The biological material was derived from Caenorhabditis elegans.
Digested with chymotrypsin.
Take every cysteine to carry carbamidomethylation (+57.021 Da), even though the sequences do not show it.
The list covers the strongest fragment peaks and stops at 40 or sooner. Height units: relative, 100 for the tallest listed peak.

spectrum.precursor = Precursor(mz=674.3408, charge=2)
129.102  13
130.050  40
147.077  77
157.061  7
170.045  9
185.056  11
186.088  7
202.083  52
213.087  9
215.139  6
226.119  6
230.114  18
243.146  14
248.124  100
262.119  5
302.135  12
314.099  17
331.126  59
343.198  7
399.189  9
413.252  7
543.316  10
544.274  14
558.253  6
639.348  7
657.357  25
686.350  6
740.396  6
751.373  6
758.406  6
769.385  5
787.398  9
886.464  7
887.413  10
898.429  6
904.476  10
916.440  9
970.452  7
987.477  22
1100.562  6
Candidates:
1. SNEINKTEALTQ 99%
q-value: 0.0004; Organism: Caenorhabditis elegans; Termini: one end was not made by the enzyme; Order taken from the database: S1-N2
Peak assignments:
| m/z | ion |
|---|---|
| 147.077 | y1 +Q |
| 248.124 | y2 +T |
| 904.476 | y8 |
| 202.083 | b2 +SN |
| 331.126 | b3 +E |
| 558.253 | b5 +IN |
| 686.350 | b6 +K |
| 787.398 | b7 +T |
| 916.440 | b8 +E |
| 987.477 | b9 +A |
| 1100.562 | b10 +L |
| 130.050 | y1-NH3 |
| 230.114 | y2-H2O |
| 343.198 | y3-H2O |
| 886.464 | y8-H2O |
| 185.056 | b2-NH3 |
| 314.099 | b3-NH3 |
| 769.385 | b7-H2O |
| 898.429 | b8-H2O |
| 970.452 | b9-NH3 |
| 215.139 | int(LT) |
| 243.146 | int(NK) |
| 302.135 | int(TEA) |